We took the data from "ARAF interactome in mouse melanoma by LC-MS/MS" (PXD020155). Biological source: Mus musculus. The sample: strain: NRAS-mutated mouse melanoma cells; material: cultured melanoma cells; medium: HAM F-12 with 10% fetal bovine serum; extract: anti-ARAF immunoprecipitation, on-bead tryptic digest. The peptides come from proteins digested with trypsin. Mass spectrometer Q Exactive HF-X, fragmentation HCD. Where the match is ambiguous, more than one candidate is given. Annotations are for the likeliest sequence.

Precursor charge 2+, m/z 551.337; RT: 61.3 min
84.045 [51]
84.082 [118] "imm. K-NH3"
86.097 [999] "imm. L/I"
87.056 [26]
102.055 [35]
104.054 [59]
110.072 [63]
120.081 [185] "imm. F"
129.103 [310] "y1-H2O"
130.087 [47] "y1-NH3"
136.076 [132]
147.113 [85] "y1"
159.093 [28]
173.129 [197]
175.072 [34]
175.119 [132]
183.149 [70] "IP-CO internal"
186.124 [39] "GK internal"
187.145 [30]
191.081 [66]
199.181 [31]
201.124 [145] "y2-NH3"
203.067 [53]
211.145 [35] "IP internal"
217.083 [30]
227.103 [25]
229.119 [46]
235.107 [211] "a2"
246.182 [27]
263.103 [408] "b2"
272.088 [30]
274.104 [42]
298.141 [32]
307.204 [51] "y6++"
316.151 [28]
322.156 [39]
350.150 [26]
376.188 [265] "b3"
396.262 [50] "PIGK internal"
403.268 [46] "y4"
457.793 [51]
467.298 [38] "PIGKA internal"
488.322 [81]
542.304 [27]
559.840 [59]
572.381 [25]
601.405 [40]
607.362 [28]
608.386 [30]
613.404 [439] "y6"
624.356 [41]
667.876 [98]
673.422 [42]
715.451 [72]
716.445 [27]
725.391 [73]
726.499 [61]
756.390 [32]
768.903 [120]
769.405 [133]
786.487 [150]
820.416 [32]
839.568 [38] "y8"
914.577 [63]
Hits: {"DFLIPIGKAK": "confident, 99%"}
PTMs: none | Chemical formula: C53H88N12O13 | Intensity explained: 58% | Backbone bonds with an ion: 5 of 9 | Taxon: Mus musculus | Precursor neutral mass: 1100.659 Da | Order not shown by the fragments: D1-F2, P5-I6, G7-A9
Probable co-eluting peptide: ISDSEGFKANLSLLR/3 at m/z 550.63, with 175.12 y1, 316.15 b3, 488.32 y4, 601.41 y5, 715.45 y6, 786.49 y7, 914.58 y8